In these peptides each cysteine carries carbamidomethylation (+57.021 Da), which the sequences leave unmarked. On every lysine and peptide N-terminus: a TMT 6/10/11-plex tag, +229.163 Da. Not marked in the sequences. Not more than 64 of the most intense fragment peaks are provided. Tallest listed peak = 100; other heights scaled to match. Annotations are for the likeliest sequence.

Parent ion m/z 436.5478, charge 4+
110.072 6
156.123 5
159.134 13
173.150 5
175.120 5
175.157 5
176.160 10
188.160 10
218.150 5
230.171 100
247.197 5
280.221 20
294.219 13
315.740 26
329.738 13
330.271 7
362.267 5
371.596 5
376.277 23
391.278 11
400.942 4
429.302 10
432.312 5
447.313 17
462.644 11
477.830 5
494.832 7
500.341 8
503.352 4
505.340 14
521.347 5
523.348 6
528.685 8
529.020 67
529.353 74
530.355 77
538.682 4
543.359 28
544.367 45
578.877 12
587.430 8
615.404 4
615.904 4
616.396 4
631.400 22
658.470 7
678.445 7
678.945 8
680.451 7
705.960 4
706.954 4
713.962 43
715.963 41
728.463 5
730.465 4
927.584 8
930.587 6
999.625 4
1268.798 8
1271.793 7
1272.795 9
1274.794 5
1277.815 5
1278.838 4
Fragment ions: [(376.28, "y1"), (447.31, "y2"), (544.37, "y3"), (631.40, "y4"), (494.83, "y5^2"), (543.36, "y6^2"), (578.88, "y7^2"), (587.43, "b1"), (294.22, "b1^2"), (658.47, "b2"), (329.74, "b2^2"), (371.60, "b4^3"), (429.30, "y2-H2O"), (230.17, "whole tag")]
Assignment: KAPKSPAK [very strong]
PTMs: only the fixed ones | Chemical formula: C69[13C]16H147N15[15N]4O18 | Share of listed intensity explained: 33% | Backbone bonds with an ion: 7 of 7 | From protein: Histone H1.4 (H1-4, P43274) | Location: 183-190 | Species: Mus musculus

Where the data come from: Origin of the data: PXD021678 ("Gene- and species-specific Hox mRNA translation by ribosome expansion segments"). Species sampled: Mus musculus. The sample: strain: C3H/10T1/2; material: cell lysate; extract: 4xS1m aptamer RNA pulldown, RNase A eluate. The peptides result from digestion with trypsin. How were the spectra acquired? On LTQ Orbitrap Elite, using HCD.